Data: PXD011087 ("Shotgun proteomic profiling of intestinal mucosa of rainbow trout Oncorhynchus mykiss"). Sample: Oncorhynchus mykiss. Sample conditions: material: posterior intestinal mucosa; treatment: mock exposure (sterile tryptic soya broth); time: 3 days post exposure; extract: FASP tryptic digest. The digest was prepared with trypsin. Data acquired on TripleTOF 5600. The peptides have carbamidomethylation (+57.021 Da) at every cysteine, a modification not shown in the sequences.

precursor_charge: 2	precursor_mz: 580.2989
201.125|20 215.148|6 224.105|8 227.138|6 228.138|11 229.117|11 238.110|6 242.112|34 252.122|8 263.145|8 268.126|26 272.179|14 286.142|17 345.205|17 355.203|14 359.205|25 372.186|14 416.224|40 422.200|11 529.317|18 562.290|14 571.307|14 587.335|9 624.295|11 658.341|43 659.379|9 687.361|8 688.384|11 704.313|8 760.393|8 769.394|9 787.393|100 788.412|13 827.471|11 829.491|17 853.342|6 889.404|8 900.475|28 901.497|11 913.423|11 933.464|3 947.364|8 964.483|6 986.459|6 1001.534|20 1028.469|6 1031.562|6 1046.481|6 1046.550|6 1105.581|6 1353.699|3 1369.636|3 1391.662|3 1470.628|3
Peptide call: GTTLEELGSPR [near certain]
PTMs: none | Calculated monoisotopic mass: 1158.5881 Da | Error: -4.2 ppm | Matched intensity: 46% | Cleavages seen: 7 of 10 | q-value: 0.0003 | Order not shown by the fragments: G1-T2, S9-R11
Explained peaks:
- b3-18, 242.112
- b4-18, 355.203
- y3, 359.205
- y4, 416.224
- y5, 529.317
- precursor-18(2+), 571.307
- y6, 658.341
- y7-18, 769.394
- y7, 787.393
- y8, 900.475
- y9, 1001.534